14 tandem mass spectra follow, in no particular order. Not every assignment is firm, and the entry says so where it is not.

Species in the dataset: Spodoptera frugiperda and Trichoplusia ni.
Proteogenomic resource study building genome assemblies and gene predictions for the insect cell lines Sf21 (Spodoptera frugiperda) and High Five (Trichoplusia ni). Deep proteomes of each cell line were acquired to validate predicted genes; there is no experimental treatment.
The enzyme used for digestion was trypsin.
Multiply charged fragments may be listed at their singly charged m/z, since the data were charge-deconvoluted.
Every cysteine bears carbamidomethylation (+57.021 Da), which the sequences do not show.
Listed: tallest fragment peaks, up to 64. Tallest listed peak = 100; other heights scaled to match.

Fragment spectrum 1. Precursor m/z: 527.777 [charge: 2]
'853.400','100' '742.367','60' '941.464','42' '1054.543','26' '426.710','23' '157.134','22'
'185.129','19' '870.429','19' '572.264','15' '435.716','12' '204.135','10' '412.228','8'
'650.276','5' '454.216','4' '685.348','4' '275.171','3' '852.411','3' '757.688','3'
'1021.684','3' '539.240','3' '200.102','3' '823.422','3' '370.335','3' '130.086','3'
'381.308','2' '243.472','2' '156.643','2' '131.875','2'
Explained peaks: 204.135 (y2 +GK); 275.171 (y3 +A); 412.228 (y4 +H); 572.264 (y5 +C); 685.348 (y6 +L); 742.367 (y7 +G); 870.429 (y8 +Q); 435.716 (y8²⁺); 941.464 (y9 +A); 185.129 (b2 +LA); 130.086 (y1-NH3); 853.400 (y8-NH3); 157.134 (a2); 1054.543 (precursor); 200.102 (internal AQ)
Best hit: LAQGLCHAGK - 99%
Calculated monoisotopic mass: 1053.5389 Da; Backbone bonds with an ion: 8 of 9; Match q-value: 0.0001; Observed mass: 1053.539 Da

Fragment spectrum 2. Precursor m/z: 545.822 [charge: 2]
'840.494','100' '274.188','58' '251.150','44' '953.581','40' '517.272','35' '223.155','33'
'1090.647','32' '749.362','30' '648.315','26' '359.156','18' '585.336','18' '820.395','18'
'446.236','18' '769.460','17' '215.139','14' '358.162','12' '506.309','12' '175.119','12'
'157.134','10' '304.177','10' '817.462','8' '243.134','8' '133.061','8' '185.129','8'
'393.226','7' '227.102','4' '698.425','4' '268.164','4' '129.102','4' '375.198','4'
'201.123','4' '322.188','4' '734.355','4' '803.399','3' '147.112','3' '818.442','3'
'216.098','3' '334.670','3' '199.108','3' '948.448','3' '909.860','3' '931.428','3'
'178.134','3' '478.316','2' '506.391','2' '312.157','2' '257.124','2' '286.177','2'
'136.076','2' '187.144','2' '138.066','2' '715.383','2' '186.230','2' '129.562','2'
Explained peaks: 175.119 (y1 +R); 274.188 (y2 +V); 585.336 (y5 +PVD); 698.425 (y6 +L); 769.460 (y7 +A); 840.494 (y8 +A); 953.581 (y9 +L); 251.150 (b2 +HL); 322.188 (b3 +A); 393.226 (b4 +A); 506.309 (b5 +L); 817.462 (b8 +PVD); 304.177 (b3-H2O); 223.155 (a2); 478.316 (a5); 157.134 (internal LA-CO); 185.129 (internal LA); 312.157 (internal PVD)
Best hit: HLAALPVDVR - 99%
Calculated monoisotopic mass: 1089.6295 Da; Backbone bonds with an ion: 7 of 9; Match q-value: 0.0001; Observed mass: 1089.629 Da

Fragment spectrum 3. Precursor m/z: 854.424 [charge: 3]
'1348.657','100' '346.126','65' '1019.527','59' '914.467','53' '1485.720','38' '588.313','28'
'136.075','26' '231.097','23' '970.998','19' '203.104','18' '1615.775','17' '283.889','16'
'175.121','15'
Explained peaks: 175.121 (y1 +R); 588.313 (y5); 1019.527 (y9); 1348.657 (y13); 1485.720 (y14 +H); 231.097 (b2 +TE); 346.126 (b3 +D); 203.104 (a2); 136.075 (imm Y)
Best hit: TEDYLIIVEHGSNAGFQVVNEAR - 90%
Calculated monoisotopic mass: 2560.2558 Da; Backbone bonds with an ion: 7 of 22; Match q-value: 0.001; Observed mass: 2560.250 Da

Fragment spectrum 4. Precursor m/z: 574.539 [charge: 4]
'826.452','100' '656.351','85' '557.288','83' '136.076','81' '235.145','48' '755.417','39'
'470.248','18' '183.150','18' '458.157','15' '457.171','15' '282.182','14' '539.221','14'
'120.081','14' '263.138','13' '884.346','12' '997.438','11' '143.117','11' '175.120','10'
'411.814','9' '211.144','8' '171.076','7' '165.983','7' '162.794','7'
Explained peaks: 175.120 (y1 +R); 470.248 (y4 +GHT); 557.288 (y5 +S); 656.351 (y6 +V); 755.417 (y7 +V); 826.452 (y8 +A); 263.138 (b2 +VY); 235.145 (a2); 183.150 (internal PI-CO); 211.144 (internal PI); 282.182 (internal PIA); 136.076 (imm Y)
Best hit: VYIWHMNGEEPIAVVSGHTR - 90%
Calculated monoisotopic mass: 2294.1266 Da; Backbone bonds with an ion: 7 of 19; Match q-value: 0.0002; From protein: WD repeat-containing protein 26 (LOC113497806, A0A7E5VZ16); Observed mass: 2294.127 Da

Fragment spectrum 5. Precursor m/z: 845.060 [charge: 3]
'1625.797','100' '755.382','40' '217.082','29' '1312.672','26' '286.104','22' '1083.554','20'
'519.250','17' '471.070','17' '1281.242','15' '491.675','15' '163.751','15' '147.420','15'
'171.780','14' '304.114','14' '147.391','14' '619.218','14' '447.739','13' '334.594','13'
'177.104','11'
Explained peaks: 519.250 (y4); 755.382 (y6 +HV); 1083.554 (y9 +SQI); 1312.672 (y11 +TQ); 1625.797 (y14 +PSE); 217.082 (b2 +TD); 304.114 (b3 +S); 286.104 (b3-H2O)
Best hit: TDSVSTSTEPSETQSQIHVQTDR - 90%
Calculated monoisotopic mass: 2532.1576 Da; Backbone bonds with an ion: 7 of 22; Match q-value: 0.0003; From protein: LOW QUALITY PROTEIN: testis-expressed protein 2-like (LOC113492028, A0A7E5V9Z7); Observed mass: 2532.158 Da

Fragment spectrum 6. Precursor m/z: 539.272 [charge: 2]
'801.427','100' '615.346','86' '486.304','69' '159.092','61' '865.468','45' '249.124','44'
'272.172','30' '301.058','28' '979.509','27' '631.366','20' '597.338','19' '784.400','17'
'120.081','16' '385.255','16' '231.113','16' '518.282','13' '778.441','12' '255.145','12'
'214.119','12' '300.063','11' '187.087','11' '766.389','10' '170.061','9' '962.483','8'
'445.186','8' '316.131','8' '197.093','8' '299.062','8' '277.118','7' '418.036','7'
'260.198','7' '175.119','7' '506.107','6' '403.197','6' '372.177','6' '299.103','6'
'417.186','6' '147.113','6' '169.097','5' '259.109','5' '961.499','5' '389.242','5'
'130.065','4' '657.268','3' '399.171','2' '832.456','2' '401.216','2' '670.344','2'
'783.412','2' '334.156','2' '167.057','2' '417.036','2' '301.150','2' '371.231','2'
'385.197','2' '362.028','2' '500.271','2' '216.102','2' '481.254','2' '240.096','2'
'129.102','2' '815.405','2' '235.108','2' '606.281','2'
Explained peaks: 175.119 (y1 +R); 272.172 (y2 +P); 385.255 (y3 +L); 486.304 (y4 +T); 615.346 (y5 +E); 801.427 (y6 +W); 401.216 (y6²⁺); 277.118 (b2 +EF); 255.145 (y2-NH3); 597.338 (y5-H2O); 783.412 (y6-H2O); 784.400 (y6-NH3); 259.109 (b2-H2O); 445.186 (b3-H2O); 249.124 (a2); 316.131 (internal WE); 334.156 (internal FW); 120.081 (imm F); 159.092 (imm W)
Best hit: EFWETLPR - 99%
Calculated monoisotopic mass: 1076.5291 Da; Backbone bonds with an ion: 6 of 7; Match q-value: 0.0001; From protein: Protein MON2 homolog (LOC113498275, A0A7E5W0C2); Observed mass: 1076.529 Da

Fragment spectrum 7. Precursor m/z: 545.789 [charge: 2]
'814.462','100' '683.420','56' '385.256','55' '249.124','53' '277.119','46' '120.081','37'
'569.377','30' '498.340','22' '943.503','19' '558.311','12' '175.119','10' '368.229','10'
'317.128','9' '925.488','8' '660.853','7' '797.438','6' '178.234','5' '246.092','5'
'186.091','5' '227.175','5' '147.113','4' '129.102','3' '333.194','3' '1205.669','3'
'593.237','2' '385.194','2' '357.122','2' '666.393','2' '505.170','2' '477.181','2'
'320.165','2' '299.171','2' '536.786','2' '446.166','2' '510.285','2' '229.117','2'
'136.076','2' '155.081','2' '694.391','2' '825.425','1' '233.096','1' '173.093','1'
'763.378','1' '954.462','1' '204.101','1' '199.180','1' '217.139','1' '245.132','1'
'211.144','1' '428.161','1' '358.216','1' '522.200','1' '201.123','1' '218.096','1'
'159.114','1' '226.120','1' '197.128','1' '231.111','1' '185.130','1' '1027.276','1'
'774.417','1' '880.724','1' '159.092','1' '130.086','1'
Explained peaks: 175.119 (y1 +R); 385.256 (y3 +PL); 498.340 (y4 +I); 569.377 (y5 +A); 683.420 (y6 +N); 814.462 (y7 +M); 943.503 (y8 +E); 277.119 (b2 +FE); 522.200 (b4 +MN); 593.237 (b5 +A); 368.229 (y3-NH3); 666.393 (y6-NH3); 797.438 (y7-NH3); 925.488 (y8-H2O); 505.170 (b4-NH3); 249.124 (a2); 536.786 (precursor-H2O²⁺); 185.130 (internal AI); 211.144 (internal IP); 218.096 (internal MN-CO); 246.092 (internal MN); 299.171 (internal NAI); 317.128 (internal MNA); 120.081 (imm F)
Best hit: FEMNAIPLR - 99%
Calculated monoisotopic mass: 1089.5641 Da; Backbone bonds with an ion: 7 of 8; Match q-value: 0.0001; Observed mass: 1089.563 Da

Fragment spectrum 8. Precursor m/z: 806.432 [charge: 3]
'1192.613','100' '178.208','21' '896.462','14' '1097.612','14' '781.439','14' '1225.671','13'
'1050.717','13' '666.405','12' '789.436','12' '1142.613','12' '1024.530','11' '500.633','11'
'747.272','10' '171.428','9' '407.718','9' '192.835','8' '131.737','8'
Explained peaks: 666.405 (y6); 781.439 (y7 +D); 896.462 (y8 +D); 1024.530 (y9 +Q); 1192.613 (y11 +PA); 407.718 (b8²⁺); 1097.612 (b11 +LGL); 1225.671 (b12 +Q)
Best hit: GAALQHHVLGLQPAQDDALLHGR - 90%
Calculated monoisotopic mass: 2416.2724 Da; Backbone bonds with an ion: 7 of 22; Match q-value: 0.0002; From protein: EIF-2-alpha kinase activator GCN1 (LOC113504678, A0A7E5WRW0); Observed mass: 2416.274 Da

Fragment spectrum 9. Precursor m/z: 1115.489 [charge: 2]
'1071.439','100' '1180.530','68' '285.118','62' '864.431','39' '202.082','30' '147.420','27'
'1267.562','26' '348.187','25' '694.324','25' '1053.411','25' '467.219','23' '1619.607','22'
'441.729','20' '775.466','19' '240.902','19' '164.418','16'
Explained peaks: 348.187 (y3 +SNK); 694.324 (y6 +MNT); 864.431 (y8 +GI); 1180.530 (y12); 1267.562 (y13 +S); 202.082 (b2 +NS); 285.118 (b3-H2O)
Best hit: NSTLNTSNMSGSGDGIMNTSNK - 90%
Calculated monoisotopic mass: 2228.9638 Da; Backbone bonds with an ion: 6 of 21; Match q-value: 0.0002; From protein: Protein slender lobes-like (LOC113502523, A0A7E5WGU7); Observed mass: 2228.963 Da

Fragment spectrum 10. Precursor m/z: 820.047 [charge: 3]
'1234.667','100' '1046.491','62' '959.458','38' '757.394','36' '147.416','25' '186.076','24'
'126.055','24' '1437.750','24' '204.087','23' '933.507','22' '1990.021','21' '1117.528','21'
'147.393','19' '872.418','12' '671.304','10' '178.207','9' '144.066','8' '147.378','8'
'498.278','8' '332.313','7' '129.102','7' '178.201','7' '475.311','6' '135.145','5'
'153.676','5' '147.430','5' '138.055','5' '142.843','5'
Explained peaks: 498.278 (y4); 757.394 (y7 +GTT); 872.418 (y8 +D); 959.458 (y9 +S); 1046.491 (y10 +S); 1117.528 (y11 +A); 671.304 (b12²⁺)
Best hit: KENLEHLGGM(+15.99)SEASSDGTTHSVR - 90%
Calculated monoisotopic mass: 2457.1190 Da; Backbone bonds with an ion: 6 of 22; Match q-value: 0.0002; Observed mass: 2457.119 Da

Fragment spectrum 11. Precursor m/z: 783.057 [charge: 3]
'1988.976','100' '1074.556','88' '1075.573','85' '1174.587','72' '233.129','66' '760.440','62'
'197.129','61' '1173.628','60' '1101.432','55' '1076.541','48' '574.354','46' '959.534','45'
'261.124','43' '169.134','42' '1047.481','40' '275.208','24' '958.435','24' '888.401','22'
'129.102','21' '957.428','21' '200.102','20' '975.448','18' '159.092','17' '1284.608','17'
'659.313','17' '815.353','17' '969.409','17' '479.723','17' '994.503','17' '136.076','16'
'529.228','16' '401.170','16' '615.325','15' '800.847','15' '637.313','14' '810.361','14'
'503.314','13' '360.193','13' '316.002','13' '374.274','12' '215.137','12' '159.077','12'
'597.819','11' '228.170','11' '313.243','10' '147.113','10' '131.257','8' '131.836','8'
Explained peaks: 147.113 (y1 +K); 275.208 (y2 +K); 374.274 (y3 +V); 503.314 (y4 +E); 574.354 (y5 +A); 760.440 (y6 +W); 959.534 (y8 +AQ); 1074.556 (y9 +D); 1173.628 (y10 +V); 994.503 (y18²⁺); 197.129 (b2 +VP); 360.193 (b3 +Y); 659.313 (b6 +PSD); 888.401 (b8 +TQ); 975.448 (b9 +S); 129.102 (y1-H2O); 957.428 (b9-H2O); 169.134 (a2); 159.077 (internal SA); 200.102 (internal AQ); 228.170 (internal VK); 233.129 (internal PY-CO); 261.124 (internal PY); 401.170 (internal PSDT); 529.228 (internal PSDTQ); 136.076 (imm Y); 159.092 (imm W); 958.435 (b9-H2O+i)
Best hit: VPYPSDTQSAQVDAQWAEVKK - 98%
Calculated monoisotopic mass: 2346.1492 Da; Backbone bonds with an ion: 14 of 20; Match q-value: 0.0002; From protein: ATP synthase subunit d, mitochondrial (LOC113498054, A0A7E5W0A6); Observed mass: 2346.149 Da

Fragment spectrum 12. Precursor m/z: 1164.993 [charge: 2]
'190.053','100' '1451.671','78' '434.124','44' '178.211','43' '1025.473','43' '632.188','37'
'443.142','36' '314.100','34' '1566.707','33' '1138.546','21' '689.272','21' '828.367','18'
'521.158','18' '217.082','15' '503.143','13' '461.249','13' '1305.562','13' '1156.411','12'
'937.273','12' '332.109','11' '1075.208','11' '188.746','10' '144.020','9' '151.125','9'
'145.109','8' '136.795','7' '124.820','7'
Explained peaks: 461.249 (y3 +WQK); 1025.473 (y8); 1138.546 (y9 +L); 1451.671 (y12 +PSE); 1566.707 (y13 +D); 190.053 (b1 +(+42.01)-M(+15.99)); 434.124 (b3 +ED); 521.158 (b4 +S); 503.143 (b4-H2O); 632.188 (b5-H2O); 217.082 (internal SE); 314.100 (internal EDS-H2O); 332.109 (internal EDS)
Best hit: (+42.01)-M(+15.99)EDSELDPSELGTQDYWQK - 90%
Calculated monoisotopic mass: 2327.9740 Da; Backbone bonds with an ion: 8 of 18; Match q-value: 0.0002; From protein: Protein-lysine N-methyltransferase LOC113508940 (LOC113508940, A0A7E5X5C5); Observed mass: 2327.971 Da

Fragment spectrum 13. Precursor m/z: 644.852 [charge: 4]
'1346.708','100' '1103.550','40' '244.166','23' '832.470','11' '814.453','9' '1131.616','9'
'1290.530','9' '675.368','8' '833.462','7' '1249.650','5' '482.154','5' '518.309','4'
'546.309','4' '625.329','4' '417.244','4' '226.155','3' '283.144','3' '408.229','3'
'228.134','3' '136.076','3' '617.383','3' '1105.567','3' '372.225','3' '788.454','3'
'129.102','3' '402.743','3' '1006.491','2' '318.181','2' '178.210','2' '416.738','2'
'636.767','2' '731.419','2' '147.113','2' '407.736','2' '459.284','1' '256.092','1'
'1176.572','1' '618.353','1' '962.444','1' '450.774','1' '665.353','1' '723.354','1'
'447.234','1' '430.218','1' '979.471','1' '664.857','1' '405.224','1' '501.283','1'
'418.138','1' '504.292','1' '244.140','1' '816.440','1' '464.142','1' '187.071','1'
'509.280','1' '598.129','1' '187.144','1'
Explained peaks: 147.113 (y1 +K); 244.166 (y2 +P); 1249.650 (y11); 625.329 (y11²⁺); 1346.708 (y12 +P); 518.309 (b5); 617.383 (b6 +V); 731.419 (b7 +N); 832.470 (b8 +T); 416.738 (b8²⁺); 1131.616 (b11 +LEG); 129.102 (y1-H2O); 226.155 (y2-H2O); 664.857 (y12-H2O²⁺); 814.453 (b8-H2O); 407.736 (b8-H2O²⁺); 408.229 (b8-NH3²⁺); 187.071 (internal EG); 228.134 (internal QV); 405.224 (internal PAHV); 504.292 (internal PAHVV); 665.353 (y12-H2O²⁺+i)
Best hit: LPAHVVNTLEGVPPSQVIQTHDPK - 90%
Calculated monoisotopic mass: 2575.3758 Da; Backbone bonds with an ion: 9 of 23; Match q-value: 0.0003; From protein: Probable splicing factor, arginine/serine-rich 7 (LOC113503821, A0A7E5WLV7); Observed mass: 2575.379 Da

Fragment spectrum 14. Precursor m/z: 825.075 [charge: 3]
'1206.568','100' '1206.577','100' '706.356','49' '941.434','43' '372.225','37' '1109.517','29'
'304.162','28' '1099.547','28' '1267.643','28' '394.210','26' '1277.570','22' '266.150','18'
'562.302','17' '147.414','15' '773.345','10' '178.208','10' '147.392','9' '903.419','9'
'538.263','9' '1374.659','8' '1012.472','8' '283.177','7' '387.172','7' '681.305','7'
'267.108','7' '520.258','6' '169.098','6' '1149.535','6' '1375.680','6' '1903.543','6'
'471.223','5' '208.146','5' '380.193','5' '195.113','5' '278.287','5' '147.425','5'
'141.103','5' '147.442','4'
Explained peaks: 372.225 (y3 +QPK); 1267.643 (y13); 538.263 (b8²⁺); 1206.568 (b9 +M); 773.345 (b13²⁺)
Best hit: QRMNERLM(+15.99)MNAPGESIGVAQPK - 30%; or QRM(+15.99)NERLMMNAPGESIGVAQPK - 25%; or another sequence or form - 45%
Observed mass: 2472.203 Da